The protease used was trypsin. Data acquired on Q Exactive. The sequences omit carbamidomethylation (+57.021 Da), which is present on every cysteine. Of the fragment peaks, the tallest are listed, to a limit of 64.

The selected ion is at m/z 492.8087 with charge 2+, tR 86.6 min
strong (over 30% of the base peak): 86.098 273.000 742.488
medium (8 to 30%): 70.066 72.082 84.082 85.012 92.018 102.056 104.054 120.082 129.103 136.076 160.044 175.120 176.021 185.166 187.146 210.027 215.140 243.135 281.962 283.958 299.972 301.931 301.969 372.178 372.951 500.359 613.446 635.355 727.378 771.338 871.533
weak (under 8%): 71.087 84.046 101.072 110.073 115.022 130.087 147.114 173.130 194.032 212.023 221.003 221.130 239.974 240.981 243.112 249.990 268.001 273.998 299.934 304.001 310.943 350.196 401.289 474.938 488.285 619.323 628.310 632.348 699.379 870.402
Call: LEEIVILR 99%
Mods: none
Monoisotopic mass: 983.6015 Da
Precursor error: +1.3 ppm
Identified fragments: 86.098 (imm(L/I)) | 742.488 (y6+) | 72.082 (imm(V)) | 215.140 (a2+) | 243.135 (b2+) | 500.359 (y4+) | 175.120 (y1+) | 102.056 (imm(E)) | 613.446 (y5+) | 871.533 (y7+) | 372.178 (b3+) | 401.289 (y3+) | 84.046 (imm(E-H2O))